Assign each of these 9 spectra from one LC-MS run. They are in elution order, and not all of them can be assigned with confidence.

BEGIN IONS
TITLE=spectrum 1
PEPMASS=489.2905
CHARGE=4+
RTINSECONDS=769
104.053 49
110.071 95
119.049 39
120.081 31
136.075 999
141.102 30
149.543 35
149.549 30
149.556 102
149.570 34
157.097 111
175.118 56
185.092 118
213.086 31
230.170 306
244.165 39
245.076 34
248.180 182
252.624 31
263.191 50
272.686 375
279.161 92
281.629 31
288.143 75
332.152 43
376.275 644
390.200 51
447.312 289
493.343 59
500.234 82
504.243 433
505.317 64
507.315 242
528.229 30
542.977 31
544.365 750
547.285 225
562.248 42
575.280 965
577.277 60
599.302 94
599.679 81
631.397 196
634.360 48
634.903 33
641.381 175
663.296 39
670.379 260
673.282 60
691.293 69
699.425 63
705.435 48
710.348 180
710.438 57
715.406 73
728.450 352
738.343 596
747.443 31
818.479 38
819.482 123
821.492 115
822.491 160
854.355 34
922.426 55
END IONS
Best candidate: no peptide assigned

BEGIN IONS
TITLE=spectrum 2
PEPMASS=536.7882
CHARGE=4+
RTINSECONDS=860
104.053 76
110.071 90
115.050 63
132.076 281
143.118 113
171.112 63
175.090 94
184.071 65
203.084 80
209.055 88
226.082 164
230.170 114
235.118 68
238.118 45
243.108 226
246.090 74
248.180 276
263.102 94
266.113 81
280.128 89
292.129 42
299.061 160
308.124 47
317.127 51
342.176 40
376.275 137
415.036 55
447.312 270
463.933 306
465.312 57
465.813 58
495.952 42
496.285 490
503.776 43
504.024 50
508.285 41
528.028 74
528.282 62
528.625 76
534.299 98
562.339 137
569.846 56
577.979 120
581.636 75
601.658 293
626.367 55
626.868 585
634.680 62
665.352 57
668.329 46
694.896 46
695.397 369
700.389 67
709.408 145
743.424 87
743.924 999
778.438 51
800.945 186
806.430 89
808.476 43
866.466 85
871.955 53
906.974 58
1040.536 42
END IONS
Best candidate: unknown

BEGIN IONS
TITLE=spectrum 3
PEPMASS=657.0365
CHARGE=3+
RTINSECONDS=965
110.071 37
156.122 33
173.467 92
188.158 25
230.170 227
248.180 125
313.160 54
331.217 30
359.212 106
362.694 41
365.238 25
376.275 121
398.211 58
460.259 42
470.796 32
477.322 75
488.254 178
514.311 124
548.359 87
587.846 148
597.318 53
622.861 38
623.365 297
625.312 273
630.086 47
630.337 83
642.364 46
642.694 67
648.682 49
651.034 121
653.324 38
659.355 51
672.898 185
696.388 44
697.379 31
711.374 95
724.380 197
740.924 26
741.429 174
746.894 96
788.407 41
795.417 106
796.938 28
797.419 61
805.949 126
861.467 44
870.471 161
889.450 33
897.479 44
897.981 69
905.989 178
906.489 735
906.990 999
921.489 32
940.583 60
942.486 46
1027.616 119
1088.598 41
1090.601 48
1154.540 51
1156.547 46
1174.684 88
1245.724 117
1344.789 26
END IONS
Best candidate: unassigned

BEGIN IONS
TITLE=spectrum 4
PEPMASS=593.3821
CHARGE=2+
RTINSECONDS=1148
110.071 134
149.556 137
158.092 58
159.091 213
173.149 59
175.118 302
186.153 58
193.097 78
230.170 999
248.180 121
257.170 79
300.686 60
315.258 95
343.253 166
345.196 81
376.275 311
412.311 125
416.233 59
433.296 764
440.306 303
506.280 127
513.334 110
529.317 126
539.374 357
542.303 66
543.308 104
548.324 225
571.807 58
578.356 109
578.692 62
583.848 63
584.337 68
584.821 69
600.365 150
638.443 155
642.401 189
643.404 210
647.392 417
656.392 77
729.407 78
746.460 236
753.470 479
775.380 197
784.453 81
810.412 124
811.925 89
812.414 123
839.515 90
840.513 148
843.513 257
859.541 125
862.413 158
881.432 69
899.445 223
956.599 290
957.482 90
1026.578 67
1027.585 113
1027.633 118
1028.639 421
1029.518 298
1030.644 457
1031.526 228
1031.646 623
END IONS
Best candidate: [+229.1629]-PLVVDGK[+229.1629] [good, 90%]
Calculated mass: 1184.7535 Da
Precursor mass error: -3.2 ppm
Marked peaks: 230.170 = cleaved tag | 433.296 = y(2) | 753.470 = b(5) | 647.392 = y(4) | 539.374 = b(3) | 376.275 = y(1) | 440.306 = b(2) | 746.460 = y(5) | 548.324 = y(3) | 638.443 = b(4) | 859.541 = y(6) | 412.311 = a(2)

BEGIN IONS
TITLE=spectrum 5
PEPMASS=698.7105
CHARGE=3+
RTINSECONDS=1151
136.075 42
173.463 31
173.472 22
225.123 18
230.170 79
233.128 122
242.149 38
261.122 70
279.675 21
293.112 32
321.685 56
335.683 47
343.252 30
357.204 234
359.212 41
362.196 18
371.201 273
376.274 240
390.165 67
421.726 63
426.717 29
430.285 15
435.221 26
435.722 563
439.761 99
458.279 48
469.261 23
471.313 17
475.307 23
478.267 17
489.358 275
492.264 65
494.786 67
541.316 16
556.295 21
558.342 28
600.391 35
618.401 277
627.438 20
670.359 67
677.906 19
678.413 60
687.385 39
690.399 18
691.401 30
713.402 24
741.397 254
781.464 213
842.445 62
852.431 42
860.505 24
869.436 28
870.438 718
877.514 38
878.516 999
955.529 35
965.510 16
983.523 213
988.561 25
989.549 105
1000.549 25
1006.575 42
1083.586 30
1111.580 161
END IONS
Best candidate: [+229.1629]-ELEPGSPEALEHEAK[+229.1629] [tentative, 55%]
Marked peaks: 376.274 = y(1) | 357.204 = y(4)++ | 230.170 = cleaved tag | 670.359 = y(10)++ | 421.726 = y(5)++ | 842.445 = b(6) | 359.212 = b(1) | 955.529 = y(6) | 558.342 = y(3)-H2O | 713.402 = y(4) | 469.261 = y(6)-H2O++ | 279.675 = y(3)-H2O++ | 478.267 = y(6)++ | 430.285 = y(2)-NH3

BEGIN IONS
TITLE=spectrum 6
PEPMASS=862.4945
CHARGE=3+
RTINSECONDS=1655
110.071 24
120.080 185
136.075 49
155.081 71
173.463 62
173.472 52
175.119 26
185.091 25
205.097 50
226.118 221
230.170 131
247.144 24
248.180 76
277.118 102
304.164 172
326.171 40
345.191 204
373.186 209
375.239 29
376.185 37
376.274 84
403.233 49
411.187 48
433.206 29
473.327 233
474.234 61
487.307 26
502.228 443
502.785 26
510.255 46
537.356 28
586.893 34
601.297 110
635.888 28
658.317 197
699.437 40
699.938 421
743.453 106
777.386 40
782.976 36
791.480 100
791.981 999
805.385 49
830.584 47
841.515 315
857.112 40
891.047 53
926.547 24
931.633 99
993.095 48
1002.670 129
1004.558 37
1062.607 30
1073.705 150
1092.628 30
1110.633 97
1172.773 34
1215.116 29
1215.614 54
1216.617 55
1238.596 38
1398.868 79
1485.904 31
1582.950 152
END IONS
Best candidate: unidentified

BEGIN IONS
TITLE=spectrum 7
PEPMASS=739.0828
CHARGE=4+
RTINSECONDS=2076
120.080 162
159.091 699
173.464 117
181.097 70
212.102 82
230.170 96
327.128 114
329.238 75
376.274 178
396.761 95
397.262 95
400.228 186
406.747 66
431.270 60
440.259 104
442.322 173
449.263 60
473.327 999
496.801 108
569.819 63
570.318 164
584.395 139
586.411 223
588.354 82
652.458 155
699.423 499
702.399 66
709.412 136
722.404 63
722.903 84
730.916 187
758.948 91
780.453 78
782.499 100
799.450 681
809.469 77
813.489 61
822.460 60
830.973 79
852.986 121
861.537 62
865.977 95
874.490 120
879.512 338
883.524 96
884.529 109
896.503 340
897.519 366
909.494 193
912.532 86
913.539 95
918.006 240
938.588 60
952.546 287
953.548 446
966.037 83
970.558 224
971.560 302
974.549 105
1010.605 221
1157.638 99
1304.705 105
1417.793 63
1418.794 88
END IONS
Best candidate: unassigned
Some peaks fit a peptide that may have been co-isolated: [+229.1629]-VIPLC[+57.0215]ASWFLPNDPK[+229.1629], 3+, precursor 739.08. Ions: 376.274 = y(1) | 442.322 = b(2) | 473.327 = y(2) | 588.354 = y(3) | 652.458 = b(4) | 702.399 = y(4) | 799.450 = y(5) | 883.524 = b(6) | 912.532 = y(6) | 970.558 = b(7)

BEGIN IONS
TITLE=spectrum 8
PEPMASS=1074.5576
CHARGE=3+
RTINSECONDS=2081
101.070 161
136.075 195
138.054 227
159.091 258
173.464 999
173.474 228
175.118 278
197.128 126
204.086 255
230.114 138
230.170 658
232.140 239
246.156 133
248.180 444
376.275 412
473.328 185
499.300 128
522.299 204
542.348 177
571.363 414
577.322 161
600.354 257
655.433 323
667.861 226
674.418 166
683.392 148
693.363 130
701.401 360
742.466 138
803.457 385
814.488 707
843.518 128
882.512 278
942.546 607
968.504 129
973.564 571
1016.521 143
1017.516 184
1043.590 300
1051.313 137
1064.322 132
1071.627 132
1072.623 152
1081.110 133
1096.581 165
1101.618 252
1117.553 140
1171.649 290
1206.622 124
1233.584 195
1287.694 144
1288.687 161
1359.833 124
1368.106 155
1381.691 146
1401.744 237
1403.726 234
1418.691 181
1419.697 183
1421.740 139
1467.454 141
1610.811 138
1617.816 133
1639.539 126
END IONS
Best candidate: [+229.1629]-QIAISTLDGQLTFWSVSEAQQVSGVDGR [good, 85%]
Calculated mass: 3220.6567 Da
Precursor mass error: -1.8 ppm
Protein match: Periodic tryptophan protein 2-like protein (CTHT_0061240, G0SF93)
Position in protein: 524-551
Organism: Chaetomium thermophilum
Marked peaks: 230.170 = cleaved tag | 655.433 = b(4) | 175.118 = y(1) | 159.091 = imm W | 232.140 = y(2) | 1419.697 = y(14) isotope | 1418.691 = y(14) | 542.348 = b(3) | 101.070 = imm Q | 1072.623 = b(8) isotope | 1016.521 = y(10) | 742.466 = b(5) | 1071.627 = b(8) | 843.518 = b(6)
Probably mixed in: [+229.1629]-QIETLQTQYSIASENWQGIETTLLAR, 3+, precursor 1074.90. Ions: 246.156 = y(2) | 600.354 = b(3) | 674.418 = y(6) | 701.401 = b(4) | 803.457 = y(7) | 814.488 = b(5) | 942.546 = b(6) | 973.564 = y(9) | 1043.590 = b(7) | 1171.649 = b(8) | 1401.744 = y(12) | 1421.740 = b(10) | 1617.816 = y(14)

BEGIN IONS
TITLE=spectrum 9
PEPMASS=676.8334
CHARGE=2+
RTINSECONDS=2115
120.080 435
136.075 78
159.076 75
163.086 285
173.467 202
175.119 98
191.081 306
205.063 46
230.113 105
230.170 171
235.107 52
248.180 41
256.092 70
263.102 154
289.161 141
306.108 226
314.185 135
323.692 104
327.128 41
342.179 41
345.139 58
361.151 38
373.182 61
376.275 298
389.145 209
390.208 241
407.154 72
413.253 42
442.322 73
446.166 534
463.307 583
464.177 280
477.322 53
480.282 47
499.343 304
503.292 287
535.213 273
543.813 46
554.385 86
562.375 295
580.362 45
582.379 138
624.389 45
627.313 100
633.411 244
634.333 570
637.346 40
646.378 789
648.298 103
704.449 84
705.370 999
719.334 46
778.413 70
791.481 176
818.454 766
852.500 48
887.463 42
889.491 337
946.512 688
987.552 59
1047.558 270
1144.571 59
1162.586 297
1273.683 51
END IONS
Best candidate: not identified

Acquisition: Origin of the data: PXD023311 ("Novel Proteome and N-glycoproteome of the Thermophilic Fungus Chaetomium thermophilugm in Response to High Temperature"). organism=Thermochaetoides thermophila. Sample details: strain: CGMCC 3.17990; material: mycelium; medium: CCM medium; time: 3 days growth; temperature: 30, 50 and 55 °C mixed in one TMT set; fraction: 9. The digestion used trypsin. The instrument in this experiment was Q Exactive Plus; ions were fragmented by HCD.